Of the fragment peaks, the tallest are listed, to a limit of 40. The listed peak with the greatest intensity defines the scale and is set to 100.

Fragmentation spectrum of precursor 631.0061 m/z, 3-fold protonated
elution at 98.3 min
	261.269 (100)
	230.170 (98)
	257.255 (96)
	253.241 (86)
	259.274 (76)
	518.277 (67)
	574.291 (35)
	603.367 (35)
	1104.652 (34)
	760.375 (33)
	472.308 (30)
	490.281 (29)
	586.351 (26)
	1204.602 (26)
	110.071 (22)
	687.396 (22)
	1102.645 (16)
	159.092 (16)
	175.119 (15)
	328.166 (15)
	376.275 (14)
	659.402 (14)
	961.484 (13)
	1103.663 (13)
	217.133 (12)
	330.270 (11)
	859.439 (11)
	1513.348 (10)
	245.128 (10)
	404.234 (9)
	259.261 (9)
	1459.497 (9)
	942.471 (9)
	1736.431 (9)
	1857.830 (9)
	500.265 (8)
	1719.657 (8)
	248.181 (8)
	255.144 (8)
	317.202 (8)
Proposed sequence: K(tmt)NNTPFTVWGTGSPR
Est. probability: 90%
Lower-ranked matches: (tmt)-KNNTPFTVWGTGSPR [10%]
Localization is not certain.
Modified residues: a TMT 6/10/11-plex tag on K1
Calculated monoisotopic mass: 1889.9951 Da
Precursor error: +0.7 ppm
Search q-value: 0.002
Protein's organism: Mytilus galloprovincialis
Measured neutral mass: 1889.996 Da
Order not fixed by the main ion series: K1-N2, P5-T7, G10-P14
Fragment matches (first sequence):
159.09 → Imm-W
175.12 → y1
230.17 → tag ion
255.14 → y2-NH3
330.27 → a1
472.31 → b2
574.29 → y6
586.35 → b3
659.40 → a4
687.40 → b4
760.38 → y7
859.44 → y8
942.47 → y9-H2O
1204.60 → y11

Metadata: The sample is from Mytilus galloprovincialis. Sample conditions: run type: fraction series; material: gills; mixed conditions: control, solvent control (acetone) and TDCPP 10 µg/L at 7 and 28 days; extract: high pH reversed-phase peptide fraction; fraction: fraction 7. Digestion of the proteins employed trypsin. Run on LTQ Orbitrap Elite.